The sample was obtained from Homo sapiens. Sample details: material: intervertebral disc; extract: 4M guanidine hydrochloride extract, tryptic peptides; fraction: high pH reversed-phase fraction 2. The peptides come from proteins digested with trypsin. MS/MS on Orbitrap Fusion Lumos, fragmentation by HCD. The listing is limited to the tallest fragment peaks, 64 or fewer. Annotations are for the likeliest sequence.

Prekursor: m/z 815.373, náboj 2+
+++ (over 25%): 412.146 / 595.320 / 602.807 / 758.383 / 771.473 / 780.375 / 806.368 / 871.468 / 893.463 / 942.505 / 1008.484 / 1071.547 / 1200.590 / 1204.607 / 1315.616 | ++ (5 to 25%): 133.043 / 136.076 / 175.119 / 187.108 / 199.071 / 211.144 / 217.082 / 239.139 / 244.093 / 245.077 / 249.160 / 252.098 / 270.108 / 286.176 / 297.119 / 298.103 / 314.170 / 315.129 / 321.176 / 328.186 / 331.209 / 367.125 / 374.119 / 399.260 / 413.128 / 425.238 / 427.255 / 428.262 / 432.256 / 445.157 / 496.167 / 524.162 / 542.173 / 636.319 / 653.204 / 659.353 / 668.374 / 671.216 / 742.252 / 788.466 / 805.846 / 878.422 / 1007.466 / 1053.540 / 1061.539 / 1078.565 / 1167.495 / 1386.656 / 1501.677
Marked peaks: {"y1": 175.119, "y3": 331.209, "y4": 432.256, "y5": 595.320, "y6": 758.383, "y7": 871.468, "y8": 942.505, "y9": 1071.547, "y10": 1200.590, "y11": 1315.616, "y12": 1386.656, "y13": 1501.677, "b2": 244.093, "b3": 315.129, "y9-H2O": 1053.540, "b3-H2O": 297.119, "b3-NH3": 298.103, "b4-H2O": 412.146, "b4-NH3": 413.128, "b5-NH3": 542.173, "b6-NH3": 671.216, "b7-NH3": 742.252, "precursor-H2O^2+": 806.368, "int(DE-CO)": 217.082, "int(DE)": 245.077, "int(EAL)": 314.170, "int(DEE)": 374.119, "int(ADEE)": 445.157, "Imm-Y": 136.076}
Call: QDADEEALYYTGVR, high
PTMs: none; Share of listed intensity explained: 57%; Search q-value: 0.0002; Organism: Homo sapiens; Observed mass: 1628.731 Da